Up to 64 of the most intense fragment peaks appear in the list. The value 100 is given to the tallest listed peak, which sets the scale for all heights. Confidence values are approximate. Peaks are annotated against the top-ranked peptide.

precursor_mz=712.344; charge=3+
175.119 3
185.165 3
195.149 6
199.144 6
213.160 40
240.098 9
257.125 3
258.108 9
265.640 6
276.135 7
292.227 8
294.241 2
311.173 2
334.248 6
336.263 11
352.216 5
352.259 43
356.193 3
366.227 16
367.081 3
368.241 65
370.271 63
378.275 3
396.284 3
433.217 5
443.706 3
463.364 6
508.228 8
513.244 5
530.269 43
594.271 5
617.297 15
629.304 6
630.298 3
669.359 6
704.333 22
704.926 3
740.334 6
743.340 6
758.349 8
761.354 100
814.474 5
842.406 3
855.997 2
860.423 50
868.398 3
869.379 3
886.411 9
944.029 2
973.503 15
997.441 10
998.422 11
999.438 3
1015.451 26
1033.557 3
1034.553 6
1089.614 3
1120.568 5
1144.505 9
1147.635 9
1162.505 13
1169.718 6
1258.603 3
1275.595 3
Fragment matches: 175.119 y1, 433.217 y5, 530.269 y6, 265.640 y6++, 617.297 y7, 704.333 y8, 761.354 y9, 860.423 y10, 973.503 y11, 1120.568 y12, 257.125 b2, 356.193 b3, 629.304 b5, 758.349 b6, 886.411 b7, 1015.451 b8, 1162.505 b9, 1275.595 b10, 513.244 y6-NH3, 743.340 y9-H2O, 842.406 y10-H2O, 240.098 b2-NH3, 740.334 b6-H2O, 868.398 b7-H2O, 869.379 b7-NH3, 997.441 b8-H2O, 998.422 b8-NH3, 1144.505 b9-H2O, 185.165 internal LV-CO, 213.160 internal LV, 258.108 internal EQ
Top candidate: QQVSWEQEFLVGSSPGGSGR
Estimated confidence: confident
Chemical formula: C92H139N27O32 | Monoisotopic mass: 2134.0079 Da | Intensity explained: 58% | From protein: Spindlin interactor and repressor of chromatin-binding protein (SPINDOC, Q9BUA3) | Residues: 69-88 | Order taken from the database: S4-W5, G16-G19

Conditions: Species: Homo sapiens. The sample: strain: U2OS; treatment: hydroxyurea; time: 24 h; extract: His10-SUMO-2 conjugate purification (denaturing). Cleaved with trypsin. Ions fragmented via HCD.